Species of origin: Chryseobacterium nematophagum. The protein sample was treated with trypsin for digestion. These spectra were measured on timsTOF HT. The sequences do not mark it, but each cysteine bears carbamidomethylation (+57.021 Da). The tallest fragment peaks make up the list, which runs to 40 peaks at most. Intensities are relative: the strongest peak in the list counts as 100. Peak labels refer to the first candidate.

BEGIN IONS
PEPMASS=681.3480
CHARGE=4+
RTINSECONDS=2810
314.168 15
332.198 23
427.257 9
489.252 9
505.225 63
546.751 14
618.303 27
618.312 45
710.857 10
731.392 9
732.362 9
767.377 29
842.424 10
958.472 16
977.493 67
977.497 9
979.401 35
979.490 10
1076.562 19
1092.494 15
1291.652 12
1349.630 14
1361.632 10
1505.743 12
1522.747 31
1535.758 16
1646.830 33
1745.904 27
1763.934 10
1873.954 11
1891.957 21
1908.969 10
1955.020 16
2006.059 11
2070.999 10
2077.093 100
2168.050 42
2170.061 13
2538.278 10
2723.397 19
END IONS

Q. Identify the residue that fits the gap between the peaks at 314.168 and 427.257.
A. The difference is 113.089, which corresponds to leucine or isoleucine (L/I), residue mass 113.084.

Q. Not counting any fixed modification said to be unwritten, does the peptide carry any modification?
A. Yes, namely dehydration on T18.

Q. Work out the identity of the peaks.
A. 314.168 = b3, 427.257 = b4, 489.252 = y9++, 505.225 = y5, 618.312 = y6, 731.392 = y7, 767.377 = b14++, 977.493 = y9, 1076.562 = y10, 1291.652 = b12, 1646.830 = b15, 1745.904 = b16, 1891.957 = b17-NH3, 1908.969 = b17, 2070.999 = y19, 2168.050 = y20, 2538.278 = y23

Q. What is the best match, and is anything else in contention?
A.
* AIELKPDMANAHQNLVYT(-h2o)IIGDDAK (90%)